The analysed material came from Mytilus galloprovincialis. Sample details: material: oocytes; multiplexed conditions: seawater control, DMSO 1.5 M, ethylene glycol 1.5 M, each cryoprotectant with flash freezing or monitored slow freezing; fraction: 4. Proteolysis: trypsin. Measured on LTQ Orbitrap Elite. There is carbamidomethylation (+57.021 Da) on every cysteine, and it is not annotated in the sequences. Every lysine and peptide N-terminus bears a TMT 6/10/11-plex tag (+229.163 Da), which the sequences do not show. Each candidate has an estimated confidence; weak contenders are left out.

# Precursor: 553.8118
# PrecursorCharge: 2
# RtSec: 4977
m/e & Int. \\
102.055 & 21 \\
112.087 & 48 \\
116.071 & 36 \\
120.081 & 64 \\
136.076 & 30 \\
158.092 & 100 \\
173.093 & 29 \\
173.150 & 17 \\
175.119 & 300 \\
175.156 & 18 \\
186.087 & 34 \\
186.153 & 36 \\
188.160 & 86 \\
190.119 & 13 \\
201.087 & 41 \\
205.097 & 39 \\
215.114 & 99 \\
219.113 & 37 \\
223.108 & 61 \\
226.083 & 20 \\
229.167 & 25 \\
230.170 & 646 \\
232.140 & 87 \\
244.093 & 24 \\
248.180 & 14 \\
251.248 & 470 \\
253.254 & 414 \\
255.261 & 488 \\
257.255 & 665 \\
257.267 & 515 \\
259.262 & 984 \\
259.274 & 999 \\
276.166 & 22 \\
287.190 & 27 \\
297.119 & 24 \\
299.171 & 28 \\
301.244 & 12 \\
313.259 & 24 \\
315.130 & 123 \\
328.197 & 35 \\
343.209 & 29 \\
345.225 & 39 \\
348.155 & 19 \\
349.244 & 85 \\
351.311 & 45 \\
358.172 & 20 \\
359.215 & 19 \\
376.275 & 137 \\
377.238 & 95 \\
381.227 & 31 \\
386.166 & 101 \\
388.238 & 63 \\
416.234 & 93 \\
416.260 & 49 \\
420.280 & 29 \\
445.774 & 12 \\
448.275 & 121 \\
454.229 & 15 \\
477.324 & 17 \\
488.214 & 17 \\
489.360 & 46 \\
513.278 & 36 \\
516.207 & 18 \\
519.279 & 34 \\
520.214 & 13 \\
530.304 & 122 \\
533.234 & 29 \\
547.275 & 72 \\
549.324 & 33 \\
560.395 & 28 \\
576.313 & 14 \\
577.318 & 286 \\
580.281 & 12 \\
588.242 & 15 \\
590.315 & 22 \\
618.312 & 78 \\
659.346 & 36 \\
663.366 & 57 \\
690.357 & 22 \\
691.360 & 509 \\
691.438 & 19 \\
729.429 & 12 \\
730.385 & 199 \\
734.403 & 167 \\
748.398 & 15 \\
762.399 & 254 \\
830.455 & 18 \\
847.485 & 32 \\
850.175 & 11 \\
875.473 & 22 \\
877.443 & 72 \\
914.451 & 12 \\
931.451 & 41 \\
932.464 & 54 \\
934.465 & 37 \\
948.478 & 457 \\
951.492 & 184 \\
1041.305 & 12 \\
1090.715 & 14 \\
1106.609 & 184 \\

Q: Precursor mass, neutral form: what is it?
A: With 1.00728 as the proton mass, (m/z − 1.00728) × 2 = 1105.609 Da.

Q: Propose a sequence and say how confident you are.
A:
- FAENAIGR, 99%

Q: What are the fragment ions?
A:
102.055: imm E
112.087: imm R-NH3
120.081: imm F
158.092: y1-NH3
175.119: y1
215.114: y2-NH3
230.170: cleaved tag
232.140: y2
297.119: int(AEN-H2O)
299.171: int(NAI)
315.130: int(AEN)
328.197: y3-NH3
345.225: y3
349.244: a1
377.238: b1
386.166: int(AENA)
416.260: y4
420.280: a2
448.275: b2
513.278: y5-NH3
530.304: y5
549.324: a3
577.318: b3
659.346: y6
663.366: a4
691.360: b4
730.385: y7
734.403: a5
762.399: b5
1106.609: p

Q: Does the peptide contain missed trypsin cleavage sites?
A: None were missed.

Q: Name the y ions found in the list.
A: y1, y2, y3, y4, y5, y6 and y7.

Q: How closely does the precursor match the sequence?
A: We calculate m/z 553.8114, so the error is +0.7 ppm.